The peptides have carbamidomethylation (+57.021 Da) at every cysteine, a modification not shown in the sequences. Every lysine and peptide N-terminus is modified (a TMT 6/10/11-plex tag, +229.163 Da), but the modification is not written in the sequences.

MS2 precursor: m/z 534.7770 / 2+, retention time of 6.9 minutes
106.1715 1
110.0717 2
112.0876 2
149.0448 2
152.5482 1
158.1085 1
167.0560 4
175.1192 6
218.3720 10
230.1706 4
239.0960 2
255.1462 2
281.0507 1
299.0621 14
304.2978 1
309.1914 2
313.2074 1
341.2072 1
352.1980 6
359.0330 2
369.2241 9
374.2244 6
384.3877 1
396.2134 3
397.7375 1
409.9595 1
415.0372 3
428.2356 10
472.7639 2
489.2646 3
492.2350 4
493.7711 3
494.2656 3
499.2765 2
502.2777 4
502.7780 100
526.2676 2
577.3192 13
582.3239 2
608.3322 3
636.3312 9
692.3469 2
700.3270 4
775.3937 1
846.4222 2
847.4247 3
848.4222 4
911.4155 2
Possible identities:
1. M[Oxidation]DAHPPR, probability 0.95
Modified residues: oxidation on M1 | Elemental formula: C42[13C]4H74N13[15N]O13S | Bond coverage: 4 of 6 | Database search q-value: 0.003
Ion assignments: imm(H) 110.0717 | imm(R-NH3) 112.0876 | y1 175.1192 | whole tag 230.1706 | y2-NH3 255.1462 | y3-NH3 352.1980 | y3 369.2241 | b2-CH4SO 428.2356 | b2 492.2350 | parent-CH4SO^2 502.7780 | parent-NH3^2 526.2676 | y5 577.3192 | b4-CH4SO 636.3312 | y6 692.3469 | b4 700.3270

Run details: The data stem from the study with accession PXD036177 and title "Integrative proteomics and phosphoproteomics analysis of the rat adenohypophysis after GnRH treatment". Species: Rattus norvegicus. Peptides were produced with trypsin as the protease. Acquired on Q Exactive HF with HCD.